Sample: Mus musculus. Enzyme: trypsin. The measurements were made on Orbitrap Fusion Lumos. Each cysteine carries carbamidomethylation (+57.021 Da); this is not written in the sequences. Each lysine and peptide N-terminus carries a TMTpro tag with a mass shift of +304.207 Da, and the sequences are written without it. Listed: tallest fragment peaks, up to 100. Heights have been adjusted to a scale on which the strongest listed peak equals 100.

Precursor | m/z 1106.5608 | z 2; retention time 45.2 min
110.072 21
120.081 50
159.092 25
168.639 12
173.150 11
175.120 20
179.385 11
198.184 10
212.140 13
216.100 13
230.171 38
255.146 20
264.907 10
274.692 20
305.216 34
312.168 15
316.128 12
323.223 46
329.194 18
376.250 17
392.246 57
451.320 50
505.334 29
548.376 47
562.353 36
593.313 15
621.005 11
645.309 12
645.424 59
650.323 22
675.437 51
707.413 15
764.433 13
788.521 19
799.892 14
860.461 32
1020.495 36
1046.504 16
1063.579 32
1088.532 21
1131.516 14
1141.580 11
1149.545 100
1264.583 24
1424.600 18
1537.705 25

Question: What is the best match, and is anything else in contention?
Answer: SLGLICDECPIGYTGPR [firm, 99%]

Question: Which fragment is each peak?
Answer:
y1: 175.120
y2-NH3: 255.146
tag ion: 305.216
y3-NH3: 312.168
y3: 329.194
b1: 392.246
b2: 505.334
b3: 562.353
y5: 593.313
y6: 650.323
b4: 675.437
b5: 788.521
y8: 860.461
y9: 1020.495
b7: 1063.579
y10-H2O: 1131.516
y10: 1149.545
y11: 1264.583
y12: 1424.600
y13: 1537.705

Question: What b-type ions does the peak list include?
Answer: b1, b2, b3, b4, b5 and b7.

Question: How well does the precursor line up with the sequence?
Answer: +3.7 ppm, based on a calculated m/z of 1106.5567.

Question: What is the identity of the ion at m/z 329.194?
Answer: m/z 329.194: y3, the last 3 residues (GPR), charge 1+.

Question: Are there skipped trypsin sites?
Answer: Missed cleavages: none.